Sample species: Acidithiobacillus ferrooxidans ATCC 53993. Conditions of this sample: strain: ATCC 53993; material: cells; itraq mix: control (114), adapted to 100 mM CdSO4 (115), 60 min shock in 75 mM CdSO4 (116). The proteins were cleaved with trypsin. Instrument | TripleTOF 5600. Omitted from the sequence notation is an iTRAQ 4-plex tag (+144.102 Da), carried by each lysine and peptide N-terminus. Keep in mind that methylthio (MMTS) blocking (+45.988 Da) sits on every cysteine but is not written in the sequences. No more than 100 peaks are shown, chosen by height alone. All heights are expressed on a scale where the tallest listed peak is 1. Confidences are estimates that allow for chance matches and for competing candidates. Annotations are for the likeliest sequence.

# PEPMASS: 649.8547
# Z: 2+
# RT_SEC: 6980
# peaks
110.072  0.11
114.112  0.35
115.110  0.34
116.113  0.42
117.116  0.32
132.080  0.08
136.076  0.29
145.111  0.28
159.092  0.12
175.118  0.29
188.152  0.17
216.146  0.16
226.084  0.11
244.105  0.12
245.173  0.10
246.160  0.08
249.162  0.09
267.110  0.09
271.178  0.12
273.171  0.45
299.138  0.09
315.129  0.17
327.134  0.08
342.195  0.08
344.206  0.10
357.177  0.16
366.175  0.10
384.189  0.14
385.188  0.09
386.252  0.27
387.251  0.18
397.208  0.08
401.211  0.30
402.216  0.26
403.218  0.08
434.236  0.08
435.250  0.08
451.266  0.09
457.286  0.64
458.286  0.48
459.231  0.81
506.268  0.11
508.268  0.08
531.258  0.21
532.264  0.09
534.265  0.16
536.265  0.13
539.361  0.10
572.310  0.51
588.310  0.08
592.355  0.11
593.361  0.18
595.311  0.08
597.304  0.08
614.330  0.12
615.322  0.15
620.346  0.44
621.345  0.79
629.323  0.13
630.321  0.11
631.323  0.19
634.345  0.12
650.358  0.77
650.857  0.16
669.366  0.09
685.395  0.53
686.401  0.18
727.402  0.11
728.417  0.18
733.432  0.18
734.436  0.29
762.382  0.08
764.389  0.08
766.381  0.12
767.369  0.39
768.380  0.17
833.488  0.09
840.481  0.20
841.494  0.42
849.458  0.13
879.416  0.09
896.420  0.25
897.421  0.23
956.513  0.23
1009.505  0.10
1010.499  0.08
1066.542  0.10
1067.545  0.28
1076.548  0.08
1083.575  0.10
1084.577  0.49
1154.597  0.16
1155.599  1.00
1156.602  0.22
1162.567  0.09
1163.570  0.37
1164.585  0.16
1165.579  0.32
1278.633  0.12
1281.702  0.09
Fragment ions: {"175.12": "y1 +R", "451.27": "y3 +YL", "614.33": "y4 +Y", "727.40": "y5 +L", "840.48": "y6 +L", "1083.58": "y8 +QD", "216.15": "b1 +A", "344.21": "b2 +Q", "459.23": "b3 +D", "572.31": "b4 +L", "685.40": "b5 +L", "271.18": "y2-NH3", "434.24": "y3-NH3", "597.30": "y4-NH3", "1066.54": "y8-NH3", "188.15": "a1", "357.18": "QDL internal", "136.08": "Imm-Y", "114.11": "reporter", "115.11": "reporter", "116.11": "reporter", "117.12": "reporter", "686.40": "b5 iso1"}
Potential peptides:
#1 AQDLLYYLR 99%
PTMs: only the fixed ones | Molecular formula: C58[13C]3H95N14[15N]O16 | Precursor mass error: -15.7 ppm | Explained intensity: 27% | Order taken from the database: Y7-L8